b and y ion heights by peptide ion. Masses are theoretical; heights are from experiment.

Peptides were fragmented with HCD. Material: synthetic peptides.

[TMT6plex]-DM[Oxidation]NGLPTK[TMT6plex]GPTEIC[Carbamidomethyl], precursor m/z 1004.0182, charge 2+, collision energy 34
179.0485 <0.280> y_1; 292.1326 <0.140> y_2;
345.1971 <1.000> b_1; 492.2325 <0.090> b_2;
606.2755 <0.090> b_3; 616.3314 <0.040> y_9 2+;
619.2756 <0.090> y_5; 663.2969 <0.190> b_4;
666.3733 <0.160> b_8 2+; 672.8734 <0.010> y_10 2+;
676.2971 <0.080> y_6; 694.8840 <0.100> b_9 2+;
776.3810 <0.310> b_5; 793.9343 <0.070> b_11 2+;
858.4556 <0.220> b_12 2+; 914.9976 <0.100> b_13 2+;
974.4814 <0.030> b_7; 1033.5549 <0.190> y_7;
1134.6027 <0.050> y_8; 1231.6554 <0.600> y_9;
1344.7395 <0.030> y_10; 1401.7609 <0.040> y_11;
1515.8038 <0.030> y_12

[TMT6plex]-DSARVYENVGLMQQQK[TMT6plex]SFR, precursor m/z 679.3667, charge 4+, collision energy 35
175.1190 <0.510> y_1; 322.1874 <0.100> y_2;
330.1873 <0.390> b_4 2+; 345.1971 <0.240> b_1;
379.7216 <0.040> b_5 2+; 383.7423 <0.040> y_4 2+;
409.2194 <0.110> y_3; 432.2292 <0.110> b_2;
447.7716 <0.060> y_5 2+; 461.2532 <0.080> b_6 2+;
503.2663 <0.170> b_3; 525.7745 <0.330> b_7 2+;
575.8301 <0.100> y_7 2+; 582.7960 <0.500> b_8 2+;
632.3302 <0.140> b_9 2+; 641.3504 <0.190> y_8 2+;
660.8409 <1.000> b_10 2+; 697.8924 <0.080> y_9 2+;
717.3829 <0.620> b_11 2+; 726.4031 <0.570> y_10 2+;
761.7458 <0.020> y_17 3+; 766.4773 <0.030> y_4;
769.4158 <0.090> b_16 3+; 775.9374 <0.160> y_11 2+;
782.9032 <0.180> b_12 2+; 790.7565 <0.250> y_18 3+;
798.4265 <0.020> b_17 3+; 832.9588 <0.210> y_12 2+;
846.9325 <0.090> b_13 2+; 847.4492 <0.270> b_18 3+;
894.5359 <0.030> y_5; 897.4801 <0.100> y_13 2+;
910.9618 <0.050> b_14 2+; 974.9910 <0.020> b_15 2+;
979.0118 <0.070> y_14 2+; 1022.5944 <0.040> y_6;
1028.5460 <0.050> y_15 2+; 1150.6531 <0.030> y_7;
1164.5847 <0.040> b_8; 1281.6935 <0.030> y_8;
1320.6746 <0.030> b_10; 1394.7776 <0.010> y_9;
1433.7587 <0.020> b_11; 1451.7991 <0.020> y_10

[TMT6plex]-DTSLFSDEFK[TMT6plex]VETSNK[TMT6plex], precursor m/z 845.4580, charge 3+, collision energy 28
345.1971 <0.260> b_1; 376.2757 <0.420> y_1;
446.2448 <0.090> b_2; 490.3187 <0.080> y_2;
533.2769 <0.080> b_3; 577.3507 <0.150> y_3;
632.3873 <0.170> y_7 2+; 646.3609 <0.160> b_4;
678.3984 <0.280> y_4; 705.9215 <0.400> y_8 2+;
770.4427 <1.000> y_9 2+; 793.4293 <0.220> b_5;
807.4410 <0.340> y_5; 814.9323 <0.530> b_10 2+;
827.9562 <0.100> y_10 2+; 864.4664 <0.420> b_11 2+;
871.4723 <0.160> y_11 2+; 880.4614 <0.060> b_6;
906.5094 <0.240> y_6; 928.9877 <0.350> b_12 2+;
945.0065 <0.150> y_12 2+; 979.5116 <0.150> b_13 2+;
995.4883 <0.320> b_7; 1045.0646 <0.150> y_14 2+;
1095.5884 <0.150> y_15 2+; 1124.5309 <0.070> b_8

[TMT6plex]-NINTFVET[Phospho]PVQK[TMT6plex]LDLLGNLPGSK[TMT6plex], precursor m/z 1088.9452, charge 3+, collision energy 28
344.2131 <0.040> b_1; 376.2757 <0.080> y_1;
457.2972 <0.050> b_2; 617.3820 <0.320> y_4;
672.3878 <0.030> b_4; 730.4661 <0.050> y_5;
819.4562 <0.060> b_5; 844.5090 <0.060> y_6;
857.0374 <0.060> y_12 2+; 901.5305 <0.160> y_7;
918.5247 <0.060> b_6; 921.0667 <0.110> y_13 2+;
955.5131 <0.050> b_12 2+; 1012.0551 <0.060> b_13 2+;
1014.6145 <0.050> y_8; 1019.1273 <1.000> y_15 2+;
1047.5673 <0.090> b_7; 1069.5686 <0.230> b_14 2+;
1126.1106 <0.040> b_15 2+; 1127.6986 <0.140> y_9;
1182.6527 <0.100> b_16 2+; 1211.1633 <0.050> b_17 2+;
1242.7255 <0.060> y_10; 1324.7269 <0.140> b_19 2+;
1355.8096 <0.040> y_11

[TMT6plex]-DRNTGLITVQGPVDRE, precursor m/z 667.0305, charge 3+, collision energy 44
148.0604 <0.110> y_1; 251.1528 <0.200> b_2 2+;
304.1616 <1.000> y_2; 308.1742 <0.080> b_3 2+;
345.1971 <0.670> b_1; 358.6981 <0.100> b_4 2+;
387.2088 <0.600> b_5 2+; 419.1885 <0.150> y_3;
443.7508 <0.570> b_6 2+; 500.2929 <0.280> b_7 2+;
501.2982 <0.140> b_2; 518.2569 <0.080> y_4;
550.8167 <0.270> b_8 2+; 600.3509 <0.060> b_9 2+;
615.3097 <0.170> y_5; 664.3802 <0.050> b_10 2+;
672.3311 <0.410> y_6; 773.4103 <0.230> b_5;
800.3897 <0.140> y_7; 886.4944 <0.220> b_6;
899.4581 <0.120> y_8; 999.5784 <0.070> b_7;
1000.5058 <0.090> y_9; 1100.6261 <0.040> b_8

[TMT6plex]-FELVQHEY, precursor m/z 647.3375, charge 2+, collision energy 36
182.0812 <0.040> y_1; 377.2386 <0.080> b_1;
448.1827 <0.130> y_3; 492.2792 <0.080> b_6 2+;
506.2812 <0.410> b_2; 556.8005 <0.080> b_7 2+;
619.3653 <0.870> b_3; 718.4337 <0.890> b_4;
846.4922 <1.000> b_5; 983.5512 <0.020> b_6

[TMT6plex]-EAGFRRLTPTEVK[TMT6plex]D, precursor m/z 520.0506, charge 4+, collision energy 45
134.0448 <0.060> y_1; 316.1855 <0.210> b_6 3+;
353.8802 <0.020> b_7 3+; 359.2128 <0.320> b_1;
360.2105 <0.060> y_4 2+; 387.5628 <0.020> b_8 3+;
395.7241 <0.080> b_5 2+; 429.9205 <0.050> y_9 3+;
430.2499 <0.170> b_2; 453.5963 <0.050> b_10 3+;
459.2607 <0.020> y_6 2+; 473.7747 <0.080> b_6 2+;
487.2714 <0.500> b_3; 491.3027 <1.000> y_2;
496.6104 <0.180> b_11 3+; 529.6332 <0.040> b_12 3+;
530.3167 <0.040> b_7 2+; 573.6632 <0.050> y_13 3+;
580.8405 <0.030> b_8 2+; 590.3711 <0.330> y_3;
629.3669 <0.040> b_9 2+; 634.3398 <0.070> b_4;
644.3771 <0.020> y_9 2+; 679.8907 <0.030> b_10 2+;
719.4137 <0.150> y_4; 744.4120 <0.130> b_11 2+;
790.4409 <0.020> b_5; 793.9462 <0.050> b_12 2+;
820.4614 <0.080> y_5; 917.5141 <0.050> y_6

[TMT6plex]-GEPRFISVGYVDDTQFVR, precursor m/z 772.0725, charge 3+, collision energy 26
408.7319 <0.167> b_5 2+; 465.2740 <0.500> b_6 2+;
508.7899 <0.833> b_7 2+; 549.3143 <0.500> y_4;
558.3242 <0.833> b_8 2+; 586.8349 <1.000> b_9 2+;
650.3621 <0.333> y_5; 668.3666 <0.833> b_10 2+;
717.9008 <0.500> b_11 2+; 765.3890 <0.333> y_6;
775.4142 <0.333> b_12 2+; 832.9277 <0.333> b_13 2+;
880.4159 <0.667> y_7; 979.4843 <0.333> y_8;
1199.5691 <0.500> y_10

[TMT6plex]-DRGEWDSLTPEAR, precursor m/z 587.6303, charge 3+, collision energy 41
175.1190 <0.470> y_1; 236.6293 <0.090> y_4 2+;
246.1561 <0.800> y_2; 251.1528 <0.080> b_2 2+;
279.6635 <0.010> b_3 2+; 344.1848 <0.220> b_4 2+;
345.1971 <0.080> b_1; 375.1987 <0.060> y_3;
437.2245 <0.090> b_5 2+; 472.2514 <0.410> y_4;
494.7379 <1.000> b_6 2+; 501.2982 <0.010> b_2;
537.7643 <0.040> y_9 2+; 538.2540 <0.440> b_7 2+;
573.2991 <0.240> y_5; 594.7960 <0.250> b_8 2+;
645.3198 <0.190> b_9 2+; 686.3832 <0.100> y_6;
687.3623 <0.060> b_4; 693.8462 <0.020> b_10 2+;
708.8469 <0.050> y_12 2+; 758.3675 <0.080> b_11 2+;
773.4152 <0.400> y_7; 793.8860 <0.040> b_12 2+;
888.4421 <0.110> y_8; 988.4686 <0.130> b_6;
1074.5215 <0.060> y_9; 1075.5006 <0.110> b_7;
1188.5847 <0.020> b_8; 1260.5854 <0.040> y_11;
1289.6323 <0.020> b_9

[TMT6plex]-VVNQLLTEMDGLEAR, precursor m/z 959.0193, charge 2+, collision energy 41
175.1190 <0.340> y_1; 246.1561 <0.480> y_2;
329.2386 <0.650> b_1; 375.1987 <0.030> y_3;
428.3070 <0.250> b_2; 488.2827 <0.020> y_4;
542.3500 <0.230> b_3; 545.3042 <1.000> y_5;
660.3311 <0.040> y_6; 670.4086 <0.400> b_4;
783.4926 <0.230> b_5; 791.3716 <0.090> y_7;
896.5767 <0.100> b_6; 920.4142 <0.040> y_8;
997.6243 <0.030> b_7; 1021.4619 <0.070> y_9;
1126.6670 <0.030> b_8; 1134.5459 <0.080> y_10;
1247.6300 <0.040> y_11; 1372.7344 <0.010> b_10;
1375.6886 <0.020> y_12; 1429.7559 <0.010> b_11;
1489.7316 <0.040> y_13; 1588.7999 <0.040> y_14

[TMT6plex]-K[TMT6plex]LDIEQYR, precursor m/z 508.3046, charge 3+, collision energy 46
175.1190 <0.390> y_1; 294.2177 <0.070> b_1 2+;
338.1823 <0.070> y_2; 350.7597 <0.040> b_2 2+;
408.2732 <1.000> b_3 2+; 464.8152 <0.090> b_4 2+;
466.2408 <0.180> y_3; 529.3365 <0.150> b_5 2+;
587.4281 <0.020> b_1; 593.3658 <0.030> b_6 2+;
595.2834 <0.080> y_4; 708.3675 <0.360> y_5;
815.5391 <0.060> b_3; 823.3945 <0.080> y_6;
936.4785 <0.050> y_7; 1057.6658 <0.020> b_5

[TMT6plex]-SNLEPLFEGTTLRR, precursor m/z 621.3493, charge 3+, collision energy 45
175.1190 <0.470> y_1; 317.2022 <0.140> b_1;
331.2201 <0.050> y_2; 352.2141 <0.060> y_6 2+;
416.7354 <0.010> y_7 2+; 431.2452 <0.880> b_2;
444.3041 <0.020> y_3; 490.2696 <0.020> y_8 2+;
544.3292 <0.710> b_3; 546.8116 <0.010> y_9 2+;
595.3380 <0.050> y_10 2+; 673.3718 <1.000> b_4;
703.4210 <0.050> y_6; 770.4246 <0.110> b_5;
773.4229 <0.020> y_13 2+; 832.4636 <0.030> y_7;
883.5087 <0.080> b_6; 979.5320 <0.030> y_8;
1030.5770 <0.020> b_7; 1189.6688 <0.020> y_10

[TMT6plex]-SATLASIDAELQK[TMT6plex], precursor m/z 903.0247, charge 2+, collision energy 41
317.2022 <0.580> b_1; 376.2757 <0.750> y_1;
388.2393 <0.610> b_2; 489.2870 <1.000> b_3;
504.3343 <0.460> y_2; 602.3711 <0.600> b_4;
617.4184 <0.340> y_3; 673.4082 <0.500> b_5;
746.4610 <0.090> y_4; 760.4402 <0.340> b_6;
817.4981 <0.230> y_5; 873.5243 <0.040> b_7;
932.5250 <0.100> y_6; 988.5513 <0.300> b_8;
1045.6091 <0.040> y_7; 1059.5884 <0.090> b_9;
1132.6411 <0.060> y_8; 1188.6310 <0.110> b_10;
1203.6782 <0.050> y_9; 1301.7150 <0.020> b_11;
1316.7623 <0.020> y_10; 1417.8099 <0.010> y_11